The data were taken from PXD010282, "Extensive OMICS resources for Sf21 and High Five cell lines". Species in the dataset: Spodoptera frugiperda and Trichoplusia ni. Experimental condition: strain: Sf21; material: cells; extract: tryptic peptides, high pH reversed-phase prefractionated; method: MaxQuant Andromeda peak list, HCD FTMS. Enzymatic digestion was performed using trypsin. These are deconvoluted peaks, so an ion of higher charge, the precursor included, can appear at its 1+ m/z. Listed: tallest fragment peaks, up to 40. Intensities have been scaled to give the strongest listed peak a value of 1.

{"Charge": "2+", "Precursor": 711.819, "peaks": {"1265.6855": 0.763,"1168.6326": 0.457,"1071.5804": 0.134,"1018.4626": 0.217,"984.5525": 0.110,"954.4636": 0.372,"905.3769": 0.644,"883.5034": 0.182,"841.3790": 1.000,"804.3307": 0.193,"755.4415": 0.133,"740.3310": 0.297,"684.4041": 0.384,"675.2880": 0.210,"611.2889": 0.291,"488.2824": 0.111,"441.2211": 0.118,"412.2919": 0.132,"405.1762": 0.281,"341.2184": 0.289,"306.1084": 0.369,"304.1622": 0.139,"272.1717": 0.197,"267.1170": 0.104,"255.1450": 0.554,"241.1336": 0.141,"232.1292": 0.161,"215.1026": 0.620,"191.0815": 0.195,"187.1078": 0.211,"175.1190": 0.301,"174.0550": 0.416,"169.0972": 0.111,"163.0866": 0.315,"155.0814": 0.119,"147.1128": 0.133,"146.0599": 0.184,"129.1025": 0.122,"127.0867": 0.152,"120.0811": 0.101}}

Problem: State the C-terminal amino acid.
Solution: R (arginine).

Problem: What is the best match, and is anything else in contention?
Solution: VDW(+3.99)LTESM(+15.99)HER
Estimated probability: 90%

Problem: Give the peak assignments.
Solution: y7-CH4SO 841.3790, y7 905.3769, b2 215.1026, y8-CH4SO 954.4636, y1 175.1190, y6-CH4SO 740.3310, y5-CH4SO 611.2889, b3 405.1762, y8 1018.4626, a2 187.1078, y5 675.2880, y6 804.3307, y2 304.1622, y3 441.2211

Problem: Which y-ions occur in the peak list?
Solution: y1, y2, y3, y5, y6, y7 and y8.

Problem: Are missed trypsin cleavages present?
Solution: Missed cleavages: none.

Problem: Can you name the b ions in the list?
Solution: b2 and b3.